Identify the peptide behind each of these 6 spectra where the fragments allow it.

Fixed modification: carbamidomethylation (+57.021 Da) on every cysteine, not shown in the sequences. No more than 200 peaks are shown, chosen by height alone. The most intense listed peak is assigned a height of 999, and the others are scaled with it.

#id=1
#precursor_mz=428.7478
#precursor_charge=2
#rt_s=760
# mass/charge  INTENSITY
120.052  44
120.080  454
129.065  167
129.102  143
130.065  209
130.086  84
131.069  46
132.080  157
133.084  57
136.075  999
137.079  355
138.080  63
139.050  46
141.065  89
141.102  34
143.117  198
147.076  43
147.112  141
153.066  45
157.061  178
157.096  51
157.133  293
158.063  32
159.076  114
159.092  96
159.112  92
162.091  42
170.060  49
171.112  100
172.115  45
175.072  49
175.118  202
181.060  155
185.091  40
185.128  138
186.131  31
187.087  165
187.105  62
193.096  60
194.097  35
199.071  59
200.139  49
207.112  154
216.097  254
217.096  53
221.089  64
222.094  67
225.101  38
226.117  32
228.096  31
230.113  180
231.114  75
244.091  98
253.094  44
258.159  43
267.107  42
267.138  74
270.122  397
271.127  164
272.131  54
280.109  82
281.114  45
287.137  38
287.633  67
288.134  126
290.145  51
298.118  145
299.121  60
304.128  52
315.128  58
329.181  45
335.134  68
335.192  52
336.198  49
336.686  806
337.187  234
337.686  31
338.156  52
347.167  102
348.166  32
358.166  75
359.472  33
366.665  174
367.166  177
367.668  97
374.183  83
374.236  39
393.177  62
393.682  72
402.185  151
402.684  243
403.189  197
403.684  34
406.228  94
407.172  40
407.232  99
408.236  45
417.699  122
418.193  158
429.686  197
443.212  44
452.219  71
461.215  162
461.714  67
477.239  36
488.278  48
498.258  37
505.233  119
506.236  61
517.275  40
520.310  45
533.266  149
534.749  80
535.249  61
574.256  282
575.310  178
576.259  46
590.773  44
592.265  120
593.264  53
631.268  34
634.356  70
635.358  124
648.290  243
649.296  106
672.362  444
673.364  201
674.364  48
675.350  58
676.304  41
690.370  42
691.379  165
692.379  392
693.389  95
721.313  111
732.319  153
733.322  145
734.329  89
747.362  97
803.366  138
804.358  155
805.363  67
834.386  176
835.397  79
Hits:
1. LAPSNAGVK 55%
Annotation:
m/z 129.102: y1-H2O+
m/z 130.086: y1-NH3+
m/z 147.112: y1+
m/z 157.133: a2+
m/z 185.128: b2+
m/z 186.131: b2+ 13C
m/z 336.686: y7++
m/z 337.187: y7++ 13C
m/z 337.686: y7++ 13C2
m/z 374.236: y4+
m/z 488.278: y5+
m/z 575.310: y6+
m/z 672.362: y7+
m/z 673.364: y7+ 13C
m/z 674.364: y7+ 13C2

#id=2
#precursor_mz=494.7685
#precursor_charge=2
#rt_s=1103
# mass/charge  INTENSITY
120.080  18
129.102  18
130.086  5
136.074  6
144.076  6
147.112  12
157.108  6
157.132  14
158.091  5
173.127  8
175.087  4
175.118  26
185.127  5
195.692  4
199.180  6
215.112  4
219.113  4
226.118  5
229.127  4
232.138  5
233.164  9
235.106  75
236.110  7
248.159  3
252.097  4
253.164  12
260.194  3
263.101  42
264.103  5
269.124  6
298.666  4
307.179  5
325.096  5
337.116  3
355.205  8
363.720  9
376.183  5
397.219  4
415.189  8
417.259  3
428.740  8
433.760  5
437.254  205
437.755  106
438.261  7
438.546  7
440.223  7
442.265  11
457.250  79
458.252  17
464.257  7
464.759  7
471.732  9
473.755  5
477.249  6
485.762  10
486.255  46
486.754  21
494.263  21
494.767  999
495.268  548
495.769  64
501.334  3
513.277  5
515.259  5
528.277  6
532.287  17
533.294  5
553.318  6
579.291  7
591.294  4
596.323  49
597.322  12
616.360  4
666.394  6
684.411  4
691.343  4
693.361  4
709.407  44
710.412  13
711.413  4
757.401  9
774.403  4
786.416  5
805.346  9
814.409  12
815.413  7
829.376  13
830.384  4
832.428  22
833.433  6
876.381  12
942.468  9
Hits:
1. DFIRPQGR 95%
Annotation:
m/z 120.080: immonium F
m/z 157.108: y1-H2O+
m/z 158.091: y1-NH3+
m/z 175.118: y1+
m/z 215.112: y2-NH3+
m/z 226.118: internal-PQ
m/z 229.127: y4++
m/z 232.138: y2+
m/z 235.106: a2+
m/z 236.110: a2+ 13C
m/z 263.101: b2+
m/z 264.103: b2+ 13C
m/z 298.666: y5-NH3++
m/z 307.179: y5++
m/z 355.205: y6-NH3++
m/z 363.720: y6++
m/z 376.183: b3+
m/z 417.259: internal-FIR
m/z 428.740: y7-NH3++
m/z 437.254: y7++
m/z 437.755: y7++ 13C
m/z 440.223: y4-NH3+
m/z 457.250: y4+
m/z 458.252: y4+ 13C
m/z 485.762: precursor-H2O++
m/z 486.255: precursor-NH3++
m/z 486.754: precursor-NH3++ 13C
m/z 494.767: precursor++
m/z 495.268: precursor++ 13C
m/z 495.769: precursor++ 13C2
m/z 515.259: b4-NH3+
m/z 532.287: b4+
m/z 533.294: b4+ 13C
m/z 596.323: y5-NH3+
m/z 597.322: y5-NH3+ 13C
m/z 709.407: y6-NH3+
m/z 710.412: y6-NH3+ 13C
m/z 711.413: y6-NH3+ 13C2
m/z 757.401: b6+
m/z 786.416: a7+
m/z 814.409: b7+
m/z 815.413: b7+ 13C

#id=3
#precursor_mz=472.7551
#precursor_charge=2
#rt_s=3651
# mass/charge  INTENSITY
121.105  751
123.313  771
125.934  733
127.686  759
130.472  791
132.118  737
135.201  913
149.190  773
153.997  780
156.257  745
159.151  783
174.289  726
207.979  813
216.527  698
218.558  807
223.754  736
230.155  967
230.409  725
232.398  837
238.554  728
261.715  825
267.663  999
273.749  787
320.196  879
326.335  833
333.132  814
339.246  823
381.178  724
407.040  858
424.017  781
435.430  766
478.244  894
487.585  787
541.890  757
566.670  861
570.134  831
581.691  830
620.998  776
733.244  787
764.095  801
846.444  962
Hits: unassigned

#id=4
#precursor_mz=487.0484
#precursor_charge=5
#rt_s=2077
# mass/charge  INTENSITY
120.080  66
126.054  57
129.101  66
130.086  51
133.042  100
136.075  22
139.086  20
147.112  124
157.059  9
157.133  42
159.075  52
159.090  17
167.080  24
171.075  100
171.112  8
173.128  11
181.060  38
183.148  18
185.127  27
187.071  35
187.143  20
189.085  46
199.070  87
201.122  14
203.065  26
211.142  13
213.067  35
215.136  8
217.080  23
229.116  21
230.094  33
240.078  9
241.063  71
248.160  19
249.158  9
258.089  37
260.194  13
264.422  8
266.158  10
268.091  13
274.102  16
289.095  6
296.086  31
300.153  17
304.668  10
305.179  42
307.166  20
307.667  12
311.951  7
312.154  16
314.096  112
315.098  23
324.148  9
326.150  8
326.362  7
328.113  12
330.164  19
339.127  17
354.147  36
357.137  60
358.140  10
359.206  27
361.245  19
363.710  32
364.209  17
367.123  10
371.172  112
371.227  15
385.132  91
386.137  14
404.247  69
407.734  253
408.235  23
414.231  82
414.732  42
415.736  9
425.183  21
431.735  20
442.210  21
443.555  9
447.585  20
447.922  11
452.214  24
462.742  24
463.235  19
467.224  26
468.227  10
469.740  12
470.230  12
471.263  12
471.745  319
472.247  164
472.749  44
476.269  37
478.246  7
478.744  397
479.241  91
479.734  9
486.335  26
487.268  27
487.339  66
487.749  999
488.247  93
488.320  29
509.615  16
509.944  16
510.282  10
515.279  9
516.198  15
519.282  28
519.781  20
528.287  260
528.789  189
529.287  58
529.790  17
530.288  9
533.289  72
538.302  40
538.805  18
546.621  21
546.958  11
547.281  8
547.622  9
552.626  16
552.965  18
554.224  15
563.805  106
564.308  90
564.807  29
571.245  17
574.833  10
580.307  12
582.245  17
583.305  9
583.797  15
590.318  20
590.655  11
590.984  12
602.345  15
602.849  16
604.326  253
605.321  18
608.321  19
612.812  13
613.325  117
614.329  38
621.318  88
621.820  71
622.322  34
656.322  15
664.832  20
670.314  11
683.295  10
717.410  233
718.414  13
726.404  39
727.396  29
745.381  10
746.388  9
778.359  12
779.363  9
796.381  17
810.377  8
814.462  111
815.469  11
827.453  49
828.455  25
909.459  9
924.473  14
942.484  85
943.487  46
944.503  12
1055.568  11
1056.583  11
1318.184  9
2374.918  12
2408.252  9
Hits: not identified

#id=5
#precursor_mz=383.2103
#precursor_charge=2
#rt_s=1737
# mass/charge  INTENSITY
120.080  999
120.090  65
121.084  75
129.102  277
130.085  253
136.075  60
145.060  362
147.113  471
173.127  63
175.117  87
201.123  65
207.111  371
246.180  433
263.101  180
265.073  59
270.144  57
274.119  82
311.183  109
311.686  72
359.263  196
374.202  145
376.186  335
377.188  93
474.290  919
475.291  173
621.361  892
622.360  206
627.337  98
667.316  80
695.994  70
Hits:
1. GSFDIVK 90%
Annotation:
m/z 120.080: immonium F
m/z 121.084: immonium F 13C
m/z 129.102: y1-H2O+
m/z 130.085: y1-NH3+
m/z 145.060: b2+
m/z 147.113: y1+
m/z 246.180: y2+
m/z 263.101: internal-FD
m/z 274.119: b3-H2O+
m/z 311.183: y5++
m/z 311.686: y5++ 13C
m/z 359.263: y3+
m/z 374.202: precursor-H2O++
m/z 376.186: internal-FDI
m/z 377.188: internal-FDI 13C
m/z 474.290: y4+
m/z 475.291: y4+ 13C
m/z 621.361: y5+
m/z 622.360: y5+ 13C

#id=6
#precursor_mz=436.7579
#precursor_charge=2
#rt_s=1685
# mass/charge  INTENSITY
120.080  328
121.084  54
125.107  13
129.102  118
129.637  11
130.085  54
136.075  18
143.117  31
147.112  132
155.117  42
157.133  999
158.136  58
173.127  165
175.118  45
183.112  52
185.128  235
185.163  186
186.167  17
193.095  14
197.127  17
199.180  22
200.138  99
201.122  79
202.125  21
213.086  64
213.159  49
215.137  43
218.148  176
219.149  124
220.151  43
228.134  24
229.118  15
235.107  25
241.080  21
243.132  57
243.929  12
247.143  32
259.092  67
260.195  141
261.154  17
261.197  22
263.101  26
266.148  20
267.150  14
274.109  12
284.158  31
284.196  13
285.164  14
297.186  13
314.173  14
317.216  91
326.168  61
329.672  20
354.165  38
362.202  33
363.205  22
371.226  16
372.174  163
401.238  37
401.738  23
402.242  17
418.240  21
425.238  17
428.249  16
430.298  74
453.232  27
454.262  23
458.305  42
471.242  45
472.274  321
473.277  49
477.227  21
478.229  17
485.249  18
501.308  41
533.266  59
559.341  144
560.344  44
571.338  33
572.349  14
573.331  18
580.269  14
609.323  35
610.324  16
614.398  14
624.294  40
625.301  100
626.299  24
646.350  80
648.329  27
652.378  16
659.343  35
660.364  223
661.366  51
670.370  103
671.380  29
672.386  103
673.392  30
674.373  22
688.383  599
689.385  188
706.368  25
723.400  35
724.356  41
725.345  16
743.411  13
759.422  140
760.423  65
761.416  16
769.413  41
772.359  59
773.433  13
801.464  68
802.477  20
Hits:
1. ALEELVAK 90%
2. LAELEVAK 5%
Different peptides fit this precursor.
Annotation (best match):
m/z 129.102: y1-H2O+
m/z 130.085: y1-NH3+
m/z 147.112: y1+
m/z 157.133: a2+
m/z 158.136: a2+ 13C
m/z 185.128: b2+
m/z 185.163: internal-LV-CO
m/z 186.167: internal-LV-CO 13C
m/z 200.138: y2-H2O+
m/z 201.122: y2-NH3+
m/z 202.125: y2-NH3+ 13C
m/z 213.159: internal-LV
m/z 215.137: internal-LE-CO
m/z 218.148: y2+
m/z 241.080: internal-EE-H2O
m/z 243.132: internal-LE
m/z 259.092: internal-EE
m/z 284.196: internal-LVA
m/z 314.173: b3+
m/z 317.216: y3+
m/z 354.165: internal-LEE-H2O
m/z 372.174: internal-LEE
m/z 401.238: y7++
m/z 401.738: y7++ 13C
m/z 402.242: y7++ 13C2
m/z 428.249: precursor-NH3++
m/z 430.298: y4+
m/z 471.242: internal-EELV
m/z 559.341: y5+
m/z 560.344: y5+ 13C
m/z 670.370: y6-H2O+
m/z 688.383: y6+
m/z 689.385: y6+ 13C
m/z 801.464: y7+

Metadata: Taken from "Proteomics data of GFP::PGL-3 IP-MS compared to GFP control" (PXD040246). The sample is from Caenorhabditis elegans. Conditions of this sample: material: embryos; treatment: heat stress (26 °C); extract: GFP-Trap immunoprecipitation. Protease for the digest: trypsin. The instrument in this experiment was Orbitrap Exploris 480; ions were fragmented by HCD.